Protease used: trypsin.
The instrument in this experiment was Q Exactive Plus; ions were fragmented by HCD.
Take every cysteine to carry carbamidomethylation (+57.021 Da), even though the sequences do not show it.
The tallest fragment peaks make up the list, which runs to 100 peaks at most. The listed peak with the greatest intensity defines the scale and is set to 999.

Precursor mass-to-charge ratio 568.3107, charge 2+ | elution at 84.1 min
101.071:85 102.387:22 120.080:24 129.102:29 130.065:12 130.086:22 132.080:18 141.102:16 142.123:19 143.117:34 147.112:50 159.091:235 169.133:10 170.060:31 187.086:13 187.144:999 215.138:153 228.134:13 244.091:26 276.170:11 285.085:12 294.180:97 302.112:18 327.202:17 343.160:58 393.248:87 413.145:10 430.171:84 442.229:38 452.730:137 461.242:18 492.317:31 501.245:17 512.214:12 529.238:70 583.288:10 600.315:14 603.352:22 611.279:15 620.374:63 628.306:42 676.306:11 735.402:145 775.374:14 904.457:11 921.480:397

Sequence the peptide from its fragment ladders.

Neutral mass 1134.607 Da (precursor m/z 568.3107, 2+).

With water plus a proton (19.018) as the starting point, the y ladder from the C-terminus reads:
y1 147.112: +128.094 = K
y2 294.180: +147.068 = F
y3 393.248: +99.068 = V
y4 492.317: +99.069 = V
y5 620.374: +128.057 = Q
y6 735.402: +115.028 = D
y7 921.480: +186.078 = W
Step from the last y ion to MH+: 214.13 = tentatively L/I + T, order unknown

What the steps support is (214.13 Da)WDQVVFK; they leave the rest open.

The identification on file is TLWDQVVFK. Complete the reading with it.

214.13 Da is TL, whose residues add up to 214.132.
Calculated mass 1134.607 Da; observed 1134.607 Da.

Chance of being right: 0.99
Fragment annotation: 147.112 y1; 294.180 y2; 393.248 y3; 492.317 y4; 620.374 y5; 735.402 y6; 921.480 y7; 461.242 y7²⁺; 215.138 b2; 129.102 y1-H2O; 130.086 y1-NH3; 276.170 y2-H2O; 603.352 y5-NH3; 904.457 y7-NH3; 452.730 y7-NH3²⁺; 187.144 a2; 228.134 internal QV; 244.091 internal DQ; 302.112 internal WD; 327.202 internal QVV; 343.160 internal DQV; 430.171 internal WDQ; 442.229 internal DQVV; 529.238 internal WDQV; 101.071 imm. Q; 120.080 imm. F; 159.091 imm. W